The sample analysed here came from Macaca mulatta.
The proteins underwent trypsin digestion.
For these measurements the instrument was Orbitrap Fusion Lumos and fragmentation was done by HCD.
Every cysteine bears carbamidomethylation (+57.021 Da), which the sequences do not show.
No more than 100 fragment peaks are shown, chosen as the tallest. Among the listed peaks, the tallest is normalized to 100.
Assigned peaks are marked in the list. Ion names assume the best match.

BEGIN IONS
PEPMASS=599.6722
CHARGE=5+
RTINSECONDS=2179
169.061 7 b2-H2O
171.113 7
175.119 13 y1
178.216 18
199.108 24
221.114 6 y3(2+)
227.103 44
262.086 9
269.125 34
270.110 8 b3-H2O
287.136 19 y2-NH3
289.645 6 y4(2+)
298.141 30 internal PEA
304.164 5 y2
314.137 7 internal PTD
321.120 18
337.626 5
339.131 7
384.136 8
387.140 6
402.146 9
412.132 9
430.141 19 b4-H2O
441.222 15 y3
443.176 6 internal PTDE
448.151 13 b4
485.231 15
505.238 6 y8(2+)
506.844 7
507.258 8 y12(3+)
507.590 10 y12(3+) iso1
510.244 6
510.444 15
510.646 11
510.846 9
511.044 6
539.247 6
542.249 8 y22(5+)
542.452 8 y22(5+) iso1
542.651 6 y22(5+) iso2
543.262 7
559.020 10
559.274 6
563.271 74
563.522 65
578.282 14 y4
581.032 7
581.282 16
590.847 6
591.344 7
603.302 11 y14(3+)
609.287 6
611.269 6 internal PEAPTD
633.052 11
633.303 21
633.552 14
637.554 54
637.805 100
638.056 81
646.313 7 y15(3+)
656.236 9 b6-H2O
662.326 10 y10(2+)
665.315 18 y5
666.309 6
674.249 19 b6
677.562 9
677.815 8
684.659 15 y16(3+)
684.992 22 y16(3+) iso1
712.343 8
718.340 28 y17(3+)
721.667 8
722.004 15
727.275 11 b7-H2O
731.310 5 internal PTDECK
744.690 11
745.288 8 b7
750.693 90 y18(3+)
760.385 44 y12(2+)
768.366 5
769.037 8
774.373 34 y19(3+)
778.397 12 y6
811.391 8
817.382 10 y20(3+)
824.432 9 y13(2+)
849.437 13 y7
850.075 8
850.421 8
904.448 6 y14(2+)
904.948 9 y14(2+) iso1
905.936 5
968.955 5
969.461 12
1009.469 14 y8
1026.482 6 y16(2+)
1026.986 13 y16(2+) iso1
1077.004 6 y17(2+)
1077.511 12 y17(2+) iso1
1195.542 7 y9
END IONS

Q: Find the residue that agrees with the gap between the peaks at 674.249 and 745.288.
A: Gap of 71.039 observed, consistent with residue mass 71.037 for alanine (A).

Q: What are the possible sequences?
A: EGTCPEAPTDECKPVKWCALSHHER (prob. 0.99)